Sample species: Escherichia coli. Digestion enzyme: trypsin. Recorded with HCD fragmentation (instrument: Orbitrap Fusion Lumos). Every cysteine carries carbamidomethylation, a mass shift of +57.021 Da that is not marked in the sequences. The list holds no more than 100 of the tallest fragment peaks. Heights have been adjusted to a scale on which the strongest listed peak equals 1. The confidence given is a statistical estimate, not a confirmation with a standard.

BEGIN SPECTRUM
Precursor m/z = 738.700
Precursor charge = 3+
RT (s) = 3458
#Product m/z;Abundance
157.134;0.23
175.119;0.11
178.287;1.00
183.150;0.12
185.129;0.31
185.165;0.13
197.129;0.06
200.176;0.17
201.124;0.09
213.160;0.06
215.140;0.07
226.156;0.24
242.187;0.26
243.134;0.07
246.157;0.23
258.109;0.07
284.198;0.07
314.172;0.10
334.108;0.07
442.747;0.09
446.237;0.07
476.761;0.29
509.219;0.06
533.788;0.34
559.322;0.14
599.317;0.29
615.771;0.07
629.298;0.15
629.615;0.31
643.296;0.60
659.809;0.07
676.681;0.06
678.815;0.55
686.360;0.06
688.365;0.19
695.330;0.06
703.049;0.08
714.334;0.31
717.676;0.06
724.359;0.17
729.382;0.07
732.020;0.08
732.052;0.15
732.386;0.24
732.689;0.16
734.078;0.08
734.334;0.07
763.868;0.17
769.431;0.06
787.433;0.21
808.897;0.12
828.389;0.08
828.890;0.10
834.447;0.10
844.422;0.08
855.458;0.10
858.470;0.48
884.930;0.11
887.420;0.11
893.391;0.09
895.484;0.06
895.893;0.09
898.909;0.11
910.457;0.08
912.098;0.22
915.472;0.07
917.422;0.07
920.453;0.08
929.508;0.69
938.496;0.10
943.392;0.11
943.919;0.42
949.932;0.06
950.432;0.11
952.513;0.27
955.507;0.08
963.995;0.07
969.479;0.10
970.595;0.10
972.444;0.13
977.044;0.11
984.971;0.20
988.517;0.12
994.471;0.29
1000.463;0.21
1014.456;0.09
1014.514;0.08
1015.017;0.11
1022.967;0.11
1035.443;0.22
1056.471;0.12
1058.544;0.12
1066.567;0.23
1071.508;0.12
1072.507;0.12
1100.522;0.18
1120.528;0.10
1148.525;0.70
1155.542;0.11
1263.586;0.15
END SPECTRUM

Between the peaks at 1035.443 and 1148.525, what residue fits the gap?
A gap of 113.082 fits leucine or isoleucine (L/I), residue mass 113.084.

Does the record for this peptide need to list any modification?
Nope.

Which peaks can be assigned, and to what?
175.119  y1 +R
246.157  y2 +A
446.237  y4 +AE
559.322  y5 +L
688.365  y6 +E
787.433  y7 +V
858.470  y8 +A
929.508  y9 +A
1066.567  y10 +H
533.788  y10(2+)
844.422  y15(2+)
1035.443  b9
1148.525  b10 +L
643.296  b11(2+) +H
678.815  b12(2+) +A
714.334  b13(2+) +A
763.868  b14(2+) +V
828.389  b15(2+) +E
884.930  b16(2+) +L
920.453  b17(2+) +A
984.971  b18(2+) +E
509.219  b9-H2O(2+)
1120.528  a10
732.689  parent-H2O(3+)
314.172  internal ELA
828.890  b15(2+) isotope

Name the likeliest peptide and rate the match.
TGRPDEESYLHAAVELAEAR
Estimated probability: 99%

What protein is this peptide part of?
DNA polymerase III subunit alpha (dnaE, Q8X8X5), residues 173 to 192.

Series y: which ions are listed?
y1, y2, y4, y5, y6, y7, y8, y9, y10 and y15.